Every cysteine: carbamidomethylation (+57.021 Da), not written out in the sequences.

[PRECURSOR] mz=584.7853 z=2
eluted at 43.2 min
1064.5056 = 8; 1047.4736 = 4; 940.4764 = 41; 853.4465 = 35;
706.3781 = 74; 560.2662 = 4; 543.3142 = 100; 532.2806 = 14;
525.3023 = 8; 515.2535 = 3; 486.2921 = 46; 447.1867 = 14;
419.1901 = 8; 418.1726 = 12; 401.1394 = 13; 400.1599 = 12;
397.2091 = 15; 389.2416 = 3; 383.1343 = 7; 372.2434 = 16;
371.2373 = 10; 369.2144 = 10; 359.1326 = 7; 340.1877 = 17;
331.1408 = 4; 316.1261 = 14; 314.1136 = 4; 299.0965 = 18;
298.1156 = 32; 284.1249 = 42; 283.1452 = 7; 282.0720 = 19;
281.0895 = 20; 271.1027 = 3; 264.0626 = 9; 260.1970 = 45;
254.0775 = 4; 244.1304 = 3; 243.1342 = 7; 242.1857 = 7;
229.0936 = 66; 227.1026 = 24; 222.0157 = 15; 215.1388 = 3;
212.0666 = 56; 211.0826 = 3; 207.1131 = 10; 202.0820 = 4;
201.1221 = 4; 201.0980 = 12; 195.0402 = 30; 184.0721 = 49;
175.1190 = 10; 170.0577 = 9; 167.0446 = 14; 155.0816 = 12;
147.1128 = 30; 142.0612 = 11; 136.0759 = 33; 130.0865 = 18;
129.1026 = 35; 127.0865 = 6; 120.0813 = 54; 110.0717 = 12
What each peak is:
120.0813	imm. F
127.0865	int(GP-CO)
129.1026	y1-H2O
130.0865	y1-NH3
136.0759	imm. Y
147.1128	y1
155.0816	int(GP)
184.0721	int(NS-H2O)
201.0980	a2
202.0820	int(NS)
211.0826	b2-H2O
212.0666	b2-NH3
215.1388	int(EL-CO)
227.1026	int(PE)
229.0936	b2
242.1857	y2-H2O
243.1342	int(EL)
260.1970	y2
284.1249	int(GPE)
298.1156	b3-H2O
299.0965	b3-NH3
316.1261	b3
340.1877	int(PEL)
389.2416	y3
397.2091	int(GPEL)
447.1867	int(YGPE)
486.2921	y4
525.3023	y5-H2O
543.3142	y5
706.3781	y6
853.4465	y7
940.4764	y8
Ranked matches:
1. NNSFYGPELK 99%
Mods: none; Formula: C53H77N13O17; Explained intensity: 75%; Protein match: Xanthine dehydrogenase/oxidase (XDH, P47989); Protein positions: 705-714; Taxon: Homo sapiens; Stretches of unproven order: none

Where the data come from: Sample origin: Homo sapiens. Sample details: material: liver tissue; method: LC-MS/MS, Q Exactive HF. Peptides were generated by digestion with trypsin. Fragment ions were generated by HCD.